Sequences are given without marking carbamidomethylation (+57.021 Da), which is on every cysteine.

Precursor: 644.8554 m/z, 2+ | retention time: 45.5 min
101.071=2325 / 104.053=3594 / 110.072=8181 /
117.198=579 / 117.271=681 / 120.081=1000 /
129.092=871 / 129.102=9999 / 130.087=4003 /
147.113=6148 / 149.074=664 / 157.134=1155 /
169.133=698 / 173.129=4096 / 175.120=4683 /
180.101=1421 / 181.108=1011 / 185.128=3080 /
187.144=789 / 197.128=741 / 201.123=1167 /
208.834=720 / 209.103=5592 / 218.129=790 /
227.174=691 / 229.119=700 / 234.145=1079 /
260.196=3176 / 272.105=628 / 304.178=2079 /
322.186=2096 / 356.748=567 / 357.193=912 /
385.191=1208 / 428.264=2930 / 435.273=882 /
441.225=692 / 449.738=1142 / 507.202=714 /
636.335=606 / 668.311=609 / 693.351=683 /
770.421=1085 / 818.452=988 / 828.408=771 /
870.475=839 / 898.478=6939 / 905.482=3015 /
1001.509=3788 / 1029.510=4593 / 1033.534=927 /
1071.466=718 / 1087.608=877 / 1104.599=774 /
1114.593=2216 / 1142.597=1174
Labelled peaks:
y1: 147.113
y2: 260.196
y7: 818.452
y9: 1087.608
b7: 770.421
b8: 898.478
b8++: 449.738
b9: 1029.510
b10: 1142.597
y1-H2O: 129.102
y1-NH3: 130.087
b8-NH3++: 441.225
a8: 870.475
prec-NH3++: 636.335
imm. Q: 101.071
imm. M: 104.053
Assignment: SNLREVAQMLK, 99%
Mass error: -0.5 ppm
Bond coverage: 6 of 10
Source protein: Tensin-1 (TNS1, Q9HBL0)
Organism: Homo sapiens
Precursor neutral mass: 1287.696 Da

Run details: The analysed material came from Homo sapiens. Sample details: run type: fraction series; material: kidney cortex biopsy, pooled; fraction: gel slice 05. The digestion used trypsin. Run on Q Exactive HF.